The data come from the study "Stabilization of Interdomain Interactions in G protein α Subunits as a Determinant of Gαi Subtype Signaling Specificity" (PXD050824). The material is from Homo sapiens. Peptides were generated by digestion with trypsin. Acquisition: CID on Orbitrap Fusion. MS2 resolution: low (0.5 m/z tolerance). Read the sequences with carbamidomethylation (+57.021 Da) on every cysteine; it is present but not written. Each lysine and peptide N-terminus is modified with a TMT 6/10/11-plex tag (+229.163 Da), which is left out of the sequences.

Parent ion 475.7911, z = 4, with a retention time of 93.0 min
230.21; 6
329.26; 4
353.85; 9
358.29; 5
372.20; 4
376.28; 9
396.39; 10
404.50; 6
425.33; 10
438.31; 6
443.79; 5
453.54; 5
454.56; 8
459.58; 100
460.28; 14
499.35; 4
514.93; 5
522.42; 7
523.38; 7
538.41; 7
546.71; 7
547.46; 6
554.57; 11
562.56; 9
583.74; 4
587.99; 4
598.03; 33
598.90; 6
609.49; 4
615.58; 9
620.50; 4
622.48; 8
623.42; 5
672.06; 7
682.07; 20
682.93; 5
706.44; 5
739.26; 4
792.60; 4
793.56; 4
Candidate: QLSLARPQAPALHLR - 99%
Molecular formula: C82[13C]4H147N26[15N]O21; Theoretical neutral mass: 1899.1369 Da; Explained intensity: 30%; Backbone bonds with an ion: 8 of 14; Protein: Growth/differentiation factor 15 (GDF15, Q99988); Position in protein: 144-158; Protein's organism: Homo sapiens; Precursor neutral mass: 1899.135 Da
Labelled peaks: [(353.85, "y6++"), (358.29, "b1"), (425.33, "y3"), (538.41, "y4"), (562.56, "b8++"), (598.03, "b9++"), (609.49, "y5"), (615.58, "y11++"), (672.06, "y12++"), (682.07, "b11++"), (706.44, "y6")]